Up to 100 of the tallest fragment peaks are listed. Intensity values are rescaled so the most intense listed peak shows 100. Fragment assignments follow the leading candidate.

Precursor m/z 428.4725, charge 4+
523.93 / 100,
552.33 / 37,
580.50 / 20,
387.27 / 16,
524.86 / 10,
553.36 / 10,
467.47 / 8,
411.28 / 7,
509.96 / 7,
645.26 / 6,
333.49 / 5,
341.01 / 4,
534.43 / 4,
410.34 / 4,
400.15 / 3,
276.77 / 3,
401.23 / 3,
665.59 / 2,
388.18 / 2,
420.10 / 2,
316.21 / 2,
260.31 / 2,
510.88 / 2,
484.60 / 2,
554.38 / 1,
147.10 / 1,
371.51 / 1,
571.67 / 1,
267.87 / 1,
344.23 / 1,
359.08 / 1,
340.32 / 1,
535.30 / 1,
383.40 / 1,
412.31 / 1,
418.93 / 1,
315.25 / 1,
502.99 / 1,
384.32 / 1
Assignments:
* 276.77 = y4²⁺
* 333.49 = y5²⁺
* 387.27 = b10³⁺
* 467.47 = b8²⁺
* 523.93 = b9²⁺
* 534.43 = y4-H2O
* 535.30 = y4-H2O isotope
* 552.33 = y4
* 553.36 = y4 isotope
* 580.50 = b10²⁺
* 665.59 = y5
Possible peptides:
* DHIEHVSDLLEYLK: 0.99
Modifications: none
Intensity explained: 74%
Bonds covered: 3 of 13
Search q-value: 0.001
Measured neutral mass: 1709.861 Da
Residues the ladder does not order: D1-D8, E11-K14

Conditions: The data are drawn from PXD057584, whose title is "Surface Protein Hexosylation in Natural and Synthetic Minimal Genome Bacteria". Organisms in this study: Mycoplasmoides genitalium G37 and Mycoplasma mycoides subsp. capri str. GM12. Conditions of this sample: strain: JCVI-Syn3A; material: membrane-enriched cell fraction; genotype: synthetic minimal genome; medium: SP4 medium with 3 mg/mL maltose; time: stationary phase; extract: trypsin/Lys-C digest, C18 cleanup. Protein digestion was performed with trypsin. Run on LTQ Orbitrap Velos Pro. Low-resolution MS/MS; allow 0.5 m/z on fragment masses.